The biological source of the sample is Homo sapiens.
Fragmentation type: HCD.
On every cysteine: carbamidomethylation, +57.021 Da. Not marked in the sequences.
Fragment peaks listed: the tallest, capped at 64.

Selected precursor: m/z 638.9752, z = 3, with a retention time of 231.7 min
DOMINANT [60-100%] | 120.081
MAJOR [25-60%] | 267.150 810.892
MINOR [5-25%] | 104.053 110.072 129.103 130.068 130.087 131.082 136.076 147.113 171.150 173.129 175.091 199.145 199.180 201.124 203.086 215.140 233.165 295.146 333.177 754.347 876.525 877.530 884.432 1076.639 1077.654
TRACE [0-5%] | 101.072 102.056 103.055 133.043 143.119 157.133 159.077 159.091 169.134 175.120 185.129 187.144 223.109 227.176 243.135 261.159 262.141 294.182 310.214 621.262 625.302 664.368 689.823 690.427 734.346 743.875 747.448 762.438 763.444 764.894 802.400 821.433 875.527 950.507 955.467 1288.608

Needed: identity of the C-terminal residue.
Lysine, written K.

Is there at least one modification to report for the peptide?
Negative.

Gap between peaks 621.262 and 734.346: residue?
The separation is 113.084, consistent with leucine or isoleucine (L/I) at residue mass 113.084.

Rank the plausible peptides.
FFIEEMIRDLCQADK, probability 99%

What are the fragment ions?
101.072: Imm-Q; 102.056: Imm-E; 104.053: Imm-M; 120.081: Imm-F; 129.103: y1-H2O; 130.087: y1-NH3; 133.043: Imm-C(cam); 147.113: y1; 215.140: internal IE-CO; 233.165: internal FI-CO; 243.135: internal IE; 261.159: internal FI; 262.141: y2; 267.150: a2; 295.146: b2; 333.177: y3; 621.262: y5; 625.302: y10²⁺; 689.823: y11²⁺; 734.346: y6; 754.347: y12²⁺; 810.892: y13²⁺; 884.432: y14²⁺

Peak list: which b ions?
b2.